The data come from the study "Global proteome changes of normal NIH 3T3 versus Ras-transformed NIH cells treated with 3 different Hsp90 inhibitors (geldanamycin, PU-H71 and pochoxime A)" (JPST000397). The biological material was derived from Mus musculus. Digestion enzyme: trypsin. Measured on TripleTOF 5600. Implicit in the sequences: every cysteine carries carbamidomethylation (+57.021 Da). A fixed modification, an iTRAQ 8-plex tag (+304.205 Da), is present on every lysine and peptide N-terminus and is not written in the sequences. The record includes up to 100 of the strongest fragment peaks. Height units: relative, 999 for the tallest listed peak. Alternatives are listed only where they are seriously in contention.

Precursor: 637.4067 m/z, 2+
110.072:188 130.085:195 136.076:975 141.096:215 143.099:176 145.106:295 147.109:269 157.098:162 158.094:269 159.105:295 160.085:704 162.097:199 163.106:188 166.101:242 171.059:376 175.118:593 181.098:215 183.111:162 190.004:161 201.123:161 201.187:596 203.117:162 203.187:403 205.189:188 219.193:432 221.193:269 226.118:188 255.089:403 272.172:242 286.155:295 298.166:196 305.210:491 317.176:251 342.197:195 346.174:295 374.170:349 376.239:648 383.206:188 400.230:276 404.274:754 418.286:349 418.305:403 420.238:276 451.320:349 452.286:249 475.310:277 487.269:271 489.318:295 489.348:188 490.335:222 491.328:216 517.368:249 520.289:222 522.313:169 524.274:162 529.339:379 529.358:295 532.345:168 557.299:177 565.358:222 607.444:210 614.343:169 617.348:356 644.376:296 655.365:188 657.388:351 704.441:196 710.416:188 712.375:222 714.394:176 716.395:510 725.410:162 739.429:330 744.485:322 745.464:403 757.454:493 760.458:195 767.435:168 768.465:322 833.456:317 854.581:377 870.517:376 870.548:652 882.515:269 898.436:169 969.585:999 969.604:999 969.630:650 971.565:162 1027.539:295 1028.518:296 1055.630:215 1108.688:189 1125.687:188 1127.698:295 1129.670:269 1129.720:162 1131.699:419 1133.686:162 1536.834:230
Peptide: VLIDLIQR
Match probability: 0.45
Not ruled out: VLLDILQR (confidence 0.45)
The sequence fits with Ile and with Leu.
Ion assignments (first sequence): [(158.094, "y1-17"), (175.118, "y1"), (286.155, "y2-17"), (305.210, "cleaved tag"), (404.274, "b1"), (517.368, "b2"), (529.339, "y4"), (644.376, "y5"), (745.464, "b4"), (757.454, "y6"), (870.548, "y7")]